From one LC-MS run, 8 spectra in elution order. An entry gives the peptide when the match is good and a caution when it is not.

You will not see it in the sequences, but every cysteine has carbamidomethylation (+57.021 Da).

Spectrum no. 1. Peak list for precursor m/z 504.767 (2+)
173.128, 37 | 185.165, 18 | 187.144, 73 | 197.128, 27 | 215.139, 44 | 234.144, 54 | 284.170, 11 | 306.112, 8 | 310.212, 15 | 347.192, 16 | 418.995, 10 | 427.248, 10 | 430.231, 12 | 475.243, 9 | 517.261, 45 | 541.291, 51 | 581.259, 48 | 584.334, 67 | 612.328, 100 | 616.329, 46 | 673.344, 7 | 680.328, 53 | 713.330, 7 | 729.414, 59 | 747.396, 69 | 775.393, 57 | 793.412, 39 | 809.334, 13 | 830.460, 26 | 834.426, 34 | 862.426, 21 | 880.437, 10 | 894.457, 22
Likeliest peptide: (+26.02)-RLMNAYSK
ID confidence: 0.75
Peak identities: b5 at 612.33 | a6 at 747.40 | a5 at 584.33 | b6 at 775.39 | y2 at 234.14 | b4 at 541.29 | a7 at 834.43 | b7 at 862.43 | b3 at 427.25 | y6 at 713.33

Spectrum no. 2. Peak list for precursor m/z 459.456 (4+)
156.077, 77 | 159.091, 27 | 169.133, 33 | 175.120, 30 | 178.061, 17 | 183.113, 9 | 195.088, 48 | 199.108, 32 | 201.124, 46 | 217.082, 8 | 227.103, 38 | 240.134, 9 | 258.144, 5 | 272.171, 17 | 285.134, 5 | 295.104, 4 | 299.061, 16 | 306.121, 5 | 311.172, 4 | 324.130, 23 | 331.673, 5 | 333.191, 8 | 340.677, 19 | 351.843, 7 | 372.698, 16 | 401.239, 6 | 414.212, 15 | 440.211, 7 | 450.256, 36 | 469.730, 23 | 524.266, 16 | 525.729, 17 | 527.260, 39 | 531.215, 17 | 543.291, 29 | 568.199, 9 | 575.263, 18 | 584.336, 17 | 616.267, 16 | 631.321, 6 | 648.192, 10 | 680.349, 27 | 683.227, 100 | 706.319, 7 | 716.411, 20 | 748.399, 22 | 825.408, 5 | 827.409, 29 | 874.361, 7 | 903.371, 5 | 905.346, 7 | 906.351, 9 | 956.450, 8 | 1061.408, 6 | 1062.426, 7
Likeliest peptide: GHEEDDVPEFHSH(+15.99)GVK
ID confidence: 0.70
Peak identities: b6 at 683.23 | b2 at 195.09 | y9^2 at 527.26 | y5 at 543.29 | y7 at 827.41 | y6 at 680.35 | b3 at 324.13 | y8-H2O^2 at 469.73 | y6^2 at 340.68 | y7^2 at 414.21 | b5 at 568.20 | y8 at 956.45 | y9^3 at 351.84 | b3-H2O at 306.12 | y6-H2O^2 at 331.67

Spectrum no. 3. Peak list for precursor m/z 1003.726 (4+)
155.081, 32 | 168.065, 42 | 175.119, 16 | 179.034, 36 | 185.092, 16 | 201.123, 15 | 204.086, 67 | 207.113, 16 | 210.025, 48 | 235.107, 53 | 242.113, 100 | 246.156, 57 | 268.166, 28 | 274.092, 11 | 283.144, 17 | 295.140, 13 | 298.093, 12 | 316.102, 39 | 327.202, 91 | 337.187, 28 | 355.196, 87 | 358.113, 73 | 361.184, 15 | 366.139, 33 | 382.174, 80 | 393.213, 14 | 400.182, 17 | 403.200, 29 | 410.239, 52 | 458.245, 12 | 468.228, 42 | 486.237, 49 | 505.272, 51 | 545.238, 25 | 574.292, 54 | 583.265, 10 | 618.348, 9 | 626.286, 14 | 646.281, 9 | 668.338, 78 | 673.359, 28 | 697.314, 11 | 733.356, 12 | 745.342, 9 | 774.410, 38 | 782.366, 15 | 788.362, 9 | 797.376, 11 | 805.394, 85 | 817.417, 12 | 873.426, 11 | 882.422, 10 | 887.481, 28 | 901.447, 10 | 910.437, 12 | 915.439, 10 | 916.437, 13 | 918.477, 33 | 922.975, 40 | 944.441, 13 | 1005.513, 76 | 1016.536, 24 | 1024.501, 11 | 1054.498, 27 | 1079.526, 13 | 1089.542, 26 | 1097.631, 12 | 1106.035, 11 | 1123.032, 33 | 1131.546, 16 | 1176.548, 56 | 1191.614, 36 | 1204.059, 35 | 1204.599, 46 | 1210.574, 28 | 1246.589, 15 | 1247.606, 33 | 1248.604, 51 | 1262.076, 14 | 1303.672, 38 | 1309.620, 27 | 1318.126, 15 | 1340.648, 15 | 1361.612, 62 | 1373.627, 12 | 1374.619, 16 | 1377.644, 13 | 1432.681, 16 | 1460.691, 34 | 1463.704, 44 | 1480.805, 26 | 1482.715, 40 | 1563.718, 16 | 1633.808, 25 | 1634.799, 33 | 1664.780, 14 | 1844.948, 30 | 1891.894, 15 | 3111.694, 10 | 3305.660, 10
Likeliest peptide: SPGLMPTNSYTVQLDYHTDWAGLSQGWSLHYTTQR picked at isotope +1
ID confidence: 0.55
Other contenders: SPGLMPTN(+0.98)SYTVQLDYHTDWAGLSQGWSLHYTTQR 0.15; SPGLMPTNSYTVQ(+0.98)LDYHTDWAGLSQGWSLHYTTQR 0.05
Peak identities for the leading candidate: b3 at 242.11 | a4 at 327.20 | b4 at 355.20 | y6 at 805.39 | y5 at 668.34 | y8 at 1005.51 | b12 at 1248.60 | y4 at 505.27 | b5 at 486.24 | y12 at 1463.70 | b5-H2O at 468.23 | y20^2 at 1204.06 | y7 at 918.48 | y14 M+1 at 1634.80 | y6^2 at 403.20 | b4-H2O at 337.19 | PGL internal at 268.17 | y14 at 1633.81 | PTNS internal at 400.18 | y1 at 175.12 | y26^2 at 1563.72 | b2 at 185.09 | b17-NH3^2 at 944.44 | b25-NH3^2 at 1373.63 | y14^2 at 817.42 | a5 at 458.25 | y7-NH3 at 901.45 | y6-NH3 at 788.36

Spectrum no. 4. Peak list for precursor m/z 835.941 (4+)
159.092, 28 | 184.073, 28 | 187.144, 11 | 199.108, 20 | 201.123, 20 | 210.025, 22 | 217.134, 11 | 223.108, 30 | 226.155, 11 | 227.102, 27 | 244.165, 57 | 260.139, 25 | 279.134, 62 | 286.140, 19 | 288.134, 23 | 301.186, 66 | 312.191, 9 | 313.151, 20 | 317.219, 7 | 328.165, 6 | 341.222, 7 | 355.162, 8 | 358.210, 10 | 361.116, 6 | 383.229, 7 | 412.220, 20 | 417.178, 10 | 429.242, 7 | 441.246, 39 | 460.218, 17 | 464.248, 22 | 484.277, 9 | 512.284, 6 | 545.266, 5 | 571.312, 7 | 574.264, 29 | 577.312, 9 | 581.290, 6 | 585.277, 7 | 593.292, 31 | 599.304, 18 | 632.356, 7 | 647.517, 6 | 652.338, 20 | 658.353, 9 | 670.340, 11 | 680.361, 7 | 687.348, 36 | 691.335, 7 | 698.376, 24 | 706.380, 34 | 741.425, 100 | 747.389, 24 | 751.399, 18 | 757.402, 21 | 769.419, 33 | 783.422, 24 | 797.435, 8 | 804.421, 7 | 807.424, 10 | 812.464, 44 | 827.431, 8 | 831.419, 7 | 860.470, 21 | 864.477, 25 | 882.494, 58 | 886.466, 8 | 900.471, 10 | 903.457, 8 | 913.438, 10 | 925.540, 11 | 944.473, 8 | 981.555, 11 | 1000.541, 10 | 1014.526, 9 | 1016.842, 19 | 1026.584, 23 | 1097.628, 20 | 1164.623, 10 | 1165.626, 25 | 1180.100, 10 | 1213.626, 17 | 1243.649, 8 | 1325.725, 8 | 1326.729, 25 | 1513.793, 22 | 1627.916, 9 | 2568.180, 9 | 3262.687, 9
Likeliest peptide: VPTLATDALVNGGMDGSILGMDLATLAPSKQPGK picked at isotope +2
ID confidence: 0.55
Other contenders: VPTLATDALVN(+0.98)GGMDGSILGMDLATLAPSKQPGK picked at isotope +1 0.30
A deamidated peptide is hard to tell from a heavier isotope of the unmodified one.
Protein's organism: Salmo salar
Peak identities for the leading candidate: y7 at 741.43 | y3 at 301.19 | b9 at 882.49 | y8 at 812.46 | PSKQ internal at 441.25 | b8 at 769.42 | b9-H2O at 864.48 | y13 M+1 at 1326.73 | b7 at 698.38 | y10 at 1026.58 | y15 at 1513.79 | y15^2 at 757.40 | y4-NH3 at 412.22 | y11 at 1097.63 | b8-H2O at 751.40 | PTLATD internal at 599.30 | y9 at 925.54 | b10 at 981.56 | LGMD internal at 417.18 | PTLAT internal at 484.28 | PTL internal at 312.19 | y31^3 at 1014.53 | y13 at 1325.73 | PTLA internal at 383.23 | y4 at 429.24 | b7-H2O at 680.36 | GGMD internal at 361.12

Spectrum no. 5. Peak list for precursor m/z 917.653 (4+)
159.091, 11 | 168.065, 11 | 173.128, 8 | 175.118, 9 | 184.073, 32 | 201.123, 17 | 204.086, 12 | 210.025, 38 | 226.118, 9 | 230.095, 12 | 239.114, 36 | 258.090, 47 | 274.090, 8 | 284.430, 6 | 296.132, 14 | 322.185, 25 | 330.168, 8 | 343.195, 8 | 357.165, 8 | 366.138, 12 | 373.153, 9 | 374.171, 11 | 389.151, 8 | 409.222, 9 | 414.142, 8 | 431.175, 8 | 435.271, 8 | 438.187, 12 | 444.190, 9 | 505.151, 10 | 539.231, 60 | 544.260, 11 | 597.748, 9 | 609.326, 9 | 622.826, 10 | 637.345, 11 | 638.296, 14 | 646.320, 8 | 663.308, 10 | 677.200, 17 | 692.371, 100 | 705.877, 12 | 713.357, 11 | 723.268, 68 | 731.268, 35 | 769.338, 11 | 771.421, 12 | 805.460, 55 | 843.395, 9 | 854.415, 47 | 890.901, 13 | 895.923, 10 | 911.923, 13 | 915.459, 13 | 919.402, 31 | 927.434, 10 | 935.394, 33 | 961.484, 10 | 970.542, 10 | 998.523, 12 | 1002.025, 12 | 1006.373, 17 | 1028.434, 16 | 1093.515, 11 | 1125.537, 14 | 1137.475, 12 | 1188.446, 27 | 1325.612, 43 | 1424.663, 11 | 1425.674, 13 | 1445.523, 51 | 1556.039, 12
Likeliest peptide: M(+15.99)PQASFQEMAGMVDKIVATVAPCCSGDMVTCMK picked at isotope +1
ID confidence: 0.85
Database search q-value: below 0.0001
Protein's organism: Salmo salar
Peak identities: y12^2 at 723.27 | y4 at 539.23 | y12 at 1445.52 | b8 at 935.39 | y10 at 1188.45 | PCCSGD internal at 677.20 | y9 at 1028.43 | y5 at 638.30 | b16^2 at 890.90 | y3 at 438.19 | b10 at 1137.48 | y6 at 769.34 | PCCS internal at 505.15 | b4 at 444.19 | b3 at 373.15 | VDK internal at 343.20 | QEM internal at 389.15

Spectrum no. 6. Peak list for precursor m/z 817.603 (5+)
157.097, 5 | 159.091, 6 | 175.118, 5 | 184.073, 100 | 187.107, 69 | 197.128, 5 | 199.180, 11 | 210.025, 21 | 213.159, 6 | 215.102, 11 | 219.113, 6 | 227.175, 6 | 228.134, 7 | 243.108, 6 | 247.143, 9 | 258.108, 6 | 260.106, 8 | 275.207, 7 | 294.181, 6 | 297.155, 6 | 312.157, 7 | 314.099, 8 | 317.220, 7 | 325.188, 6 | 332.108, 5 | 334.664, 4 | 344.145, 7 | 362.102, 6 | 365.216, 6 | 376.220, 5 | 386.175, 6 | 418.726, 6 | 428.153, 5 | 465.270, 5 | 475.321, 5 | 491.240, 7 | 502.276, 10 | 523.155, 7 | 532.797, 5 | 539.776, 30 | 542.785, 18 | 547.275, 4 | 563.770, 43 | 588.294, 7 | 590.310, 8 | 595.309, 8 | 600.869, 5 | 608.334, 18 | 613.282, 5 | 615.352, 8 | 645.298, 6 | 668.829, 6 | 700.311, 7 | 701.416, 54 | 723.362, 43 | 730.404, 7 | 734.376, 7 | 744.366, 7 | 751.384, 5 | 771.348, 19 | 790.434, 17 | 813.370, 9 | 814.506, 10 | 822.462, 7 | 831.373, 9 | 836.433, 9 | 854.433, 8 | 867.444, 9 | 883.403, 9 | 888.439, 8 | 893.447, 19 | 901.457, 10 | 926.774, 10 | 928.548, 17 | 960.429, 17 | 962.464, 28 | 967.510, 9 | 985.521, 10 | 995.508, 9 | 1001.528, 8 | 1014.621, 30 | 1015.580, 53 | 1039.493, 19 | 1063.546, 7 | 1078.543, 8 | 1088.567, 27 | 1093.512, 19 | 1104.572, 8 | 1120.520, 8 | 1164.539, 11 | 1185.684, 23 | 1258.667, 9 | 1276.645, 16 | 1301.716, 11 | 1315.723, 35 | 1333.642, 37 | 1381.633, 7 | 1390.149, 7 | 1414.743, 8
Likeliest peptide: DVDDTLTAFVLITMQEAHTICEN(+0.98)YDGISNLPESIKK picked at isotope +2
ID confidence: 0.45
Other contenders: DVDDTLTAFVLITMQEAHTICENYDGISNLPESIKK picked at isotope +3 0.40; DVDDTLTAFVLITMQ(+0.98)EAHTICENYDGISNLPESIKK picked at isotope +2 0.05
A deamidated peptide is hard to tell from a heavier isotope of the unmodified one.
Protein's organism: Salmo salar
Peak identities for the leading candidate: a2 at 187.11 | y6 at 701.42 | y9 at 1015.58 | y11 at 1185.68 | y8 at 928.55 | b9-H2O at 960.43 | b2 at 215.10 | y7 at 814.51 | b8 at 831.37 | b8-H2O at 813.37 | y15^2 at 854.43 | DDT-H2O internal at 314.10 | y2 at 275.21 | y24-NH3^2 at 1381.63 | y24^2 at 1390.15 | NLP internal at 325.19 | DDT internal at 332.11 | y4 at 475.32

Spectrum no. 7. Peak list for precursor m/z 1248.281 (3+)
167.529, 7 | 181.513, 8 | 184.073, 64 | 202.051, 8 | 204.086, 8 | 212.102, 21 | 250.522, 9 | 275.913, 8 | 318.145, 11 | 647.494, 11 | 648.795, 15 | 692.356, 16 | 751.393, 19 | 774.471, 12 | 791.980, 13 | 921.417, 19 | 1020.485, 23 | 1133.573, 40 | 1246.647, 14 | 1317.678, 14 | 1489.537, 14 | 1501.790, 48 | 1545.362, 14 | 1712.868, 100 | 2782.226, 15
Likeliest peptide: TFDNSAFEVDAVVFAM(+15.99)GLVPNPSALLVNDMLAMAR picked at isotope +1
ID confidence: 0.55
Other contenders: TFDN(+0.98)SAFEVDAVVFAM(+15.99)GLVPNPSALLVNDMLAMAR 0.05
A deamidated peptide is hard to tell from a heavier isotope of the unmodified one.
Peak identities for the leading candidate: y16 at 1712.87 | y14 at 1501.79 | y10 at 1133.57 | y9 at 1020.49 | PN internal at 212.10 | y14^2 at 751.39 | y8 at 921.42 | y6 at 692.36 | y11 at 1246.65 | y12 at 1317.68 | M(+15.99)GL internal at 318.15

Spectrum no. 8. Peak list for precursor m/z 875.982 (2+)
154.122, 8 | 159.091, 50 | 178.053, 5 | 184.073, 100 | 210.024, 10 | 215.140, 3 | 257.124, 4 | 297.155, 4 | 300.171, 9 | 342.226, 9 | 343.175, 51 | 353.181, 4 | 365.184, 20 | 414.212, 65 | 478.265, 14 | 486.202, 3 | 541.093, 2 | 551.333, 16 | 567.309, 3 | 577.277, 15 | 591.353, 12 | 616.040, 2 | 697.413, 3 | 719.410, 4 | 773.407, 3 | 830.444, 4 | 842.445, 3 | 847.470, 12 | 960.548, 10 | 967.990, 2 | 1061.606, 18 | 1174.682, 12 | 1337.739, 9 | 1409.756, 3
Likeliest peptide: (+43.01)-LWAYLTIQQLLSMK
ID confidence: 0.90
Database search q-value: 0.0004
Protein's organism: Salmo salar
Peak identities: b3 at 414.21 | b2 at 343.18 | W immonium at 159.09 | y3 at 365.18 | y9 at 1061.61 | b4 at 577.28 | y4 at 478.27 | y10 at 1174.68 | y7 at 847.47 | y5 at 591.35 | y8 at 960.55 | y11 at 1337.74 | y6 at 719.41 | QQ internal at 257.12 | y7-NH3 at 830.44 | LT internal at 215.14 | b6-H2O at 773.41

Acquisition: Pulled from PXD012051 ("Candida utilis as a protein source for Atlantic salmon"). Sample source (organism): Salmo salar. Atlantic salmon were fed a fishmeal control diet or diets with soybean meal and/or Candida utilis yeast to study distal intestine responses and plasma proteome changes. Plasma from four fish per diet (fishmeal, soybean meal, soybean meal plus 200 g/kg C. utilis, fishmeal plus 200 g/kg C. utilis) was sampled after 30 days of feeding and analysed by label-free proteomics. Experimental condition: material: blood plasma. The digestion used trypsin. Instrument = Q Exactive.